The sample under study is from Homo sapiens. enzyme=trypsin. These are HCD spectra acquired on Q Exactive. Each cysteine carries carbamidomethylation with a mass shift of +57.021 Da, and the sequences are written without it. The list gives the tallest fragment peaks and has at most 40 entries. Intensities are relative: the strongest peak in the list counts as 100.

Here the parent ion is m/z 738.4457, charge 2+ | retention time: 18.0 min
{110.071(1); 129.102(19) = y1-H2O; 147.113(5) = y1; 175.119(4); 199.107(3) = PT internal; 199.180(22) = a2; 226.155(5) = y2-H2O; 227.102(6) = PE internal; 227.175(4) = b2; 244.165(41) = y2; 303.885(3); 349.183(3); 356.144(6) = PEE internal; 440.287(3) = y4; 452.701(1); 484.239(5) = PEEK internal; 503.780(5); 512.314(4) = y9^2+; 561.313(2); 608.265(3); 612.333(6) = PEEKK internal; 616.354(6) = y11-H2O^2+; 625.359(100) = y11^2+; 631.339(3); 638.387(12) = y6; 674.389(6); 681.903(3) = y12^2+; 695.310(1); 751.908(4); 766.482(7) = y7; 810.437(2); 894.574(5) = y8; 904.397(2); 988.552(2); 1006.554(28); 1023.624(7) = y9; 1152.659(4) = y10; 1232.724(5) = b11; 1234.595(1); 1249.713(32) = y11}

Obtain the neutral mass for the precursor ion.
Result 1474.877 Da; calc: (m/z − 1.00728) × 2.

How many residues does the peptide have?
Length: 13 residues.

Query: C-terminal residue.
Lysine (K)

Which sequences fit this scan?
LIPEEKKPTPVPK (near certain, 99%)

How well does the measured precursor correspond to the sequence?
The calculated value is m/z 738.4452, and the resulting error is +0.6 ppm.